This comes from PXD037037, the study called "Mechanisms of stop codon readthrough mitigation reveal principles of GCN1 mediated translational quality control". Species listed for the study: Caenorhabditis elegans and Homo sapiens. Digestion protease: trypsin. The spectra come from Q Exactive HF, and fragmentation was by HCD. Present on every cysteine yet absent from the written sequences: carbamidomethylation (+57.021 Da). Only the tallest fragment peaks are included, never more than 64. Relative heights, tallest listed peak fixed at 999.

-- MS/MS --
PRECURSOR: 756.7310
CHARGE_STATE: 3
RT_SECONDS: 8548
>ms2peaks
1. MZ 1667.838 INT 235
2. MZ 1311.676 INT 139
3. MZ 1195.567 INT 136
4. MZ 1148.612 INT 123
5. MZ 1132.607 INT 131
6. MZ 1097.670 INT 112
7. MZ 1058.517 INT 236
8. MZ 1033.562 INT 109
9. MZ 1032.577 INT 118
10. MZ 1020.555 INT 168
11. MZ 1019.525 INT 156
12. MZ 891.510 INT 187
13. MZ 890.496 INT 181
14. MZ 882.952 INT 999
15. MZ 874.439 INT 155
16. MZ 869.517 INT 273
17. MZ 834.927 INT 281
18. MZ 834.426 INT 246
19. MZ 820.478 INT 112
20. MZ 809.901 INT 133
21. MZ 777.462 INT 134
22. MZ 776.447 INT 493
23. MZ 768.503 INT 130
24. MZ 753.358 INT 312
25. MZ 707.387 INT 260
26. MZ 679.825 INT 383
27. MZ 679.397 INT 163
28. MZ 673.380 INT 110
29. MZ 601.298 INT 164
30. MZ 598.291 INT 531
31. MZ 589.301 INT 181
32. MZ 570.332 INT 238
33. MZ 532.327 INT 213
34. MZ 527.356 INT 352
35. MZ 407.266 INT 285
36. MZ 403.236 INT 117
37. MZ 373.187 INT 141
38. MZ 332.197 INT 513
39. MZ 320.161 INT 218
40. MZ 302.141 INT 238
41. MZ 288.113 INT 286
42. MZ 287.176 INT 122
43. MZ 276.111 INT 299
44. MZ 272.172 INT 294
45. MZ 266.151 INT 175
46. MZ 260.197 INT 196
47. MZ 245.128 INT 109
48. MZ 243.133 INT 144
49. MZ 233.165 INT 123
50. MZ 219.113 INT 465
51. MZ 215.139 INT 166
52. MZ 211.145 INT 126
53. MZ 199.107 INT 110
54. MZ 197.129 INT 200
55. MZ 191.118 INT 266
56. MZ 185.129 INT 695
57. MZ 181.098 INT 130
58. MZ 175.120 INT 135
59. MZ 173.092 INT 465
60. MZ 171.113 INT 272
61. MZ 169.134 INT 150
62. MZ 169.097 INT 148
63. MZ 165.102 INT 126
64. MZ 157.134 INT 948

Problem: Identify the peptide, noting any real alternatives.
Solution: {"AIFATPPASTYQEALHYFLK": "99%"}

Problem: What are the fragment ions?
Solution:
m/z 260.20: y2
m/z 407.27: y3
m/z 570.33: y4
m/z 707.39: y5
m/z 820.48: y6
m/z 891.51: y7
m/z 1020.56: y8
m/z 1148.61: y9
m/z 1311.68: y10
m/z 1667.84: y14
m/z 834.43: y14++
m/z 882.95: y15++
m/z 185.13: b2
m/z 332.20: b3
m/z 403.24: b4
m/z 874.44: y15-NH3++
m/z 157.13: a2
m/z 266.15: internal-PPA
m/z 320.16: internal-FAT
m/z 834.93: y14++ 13C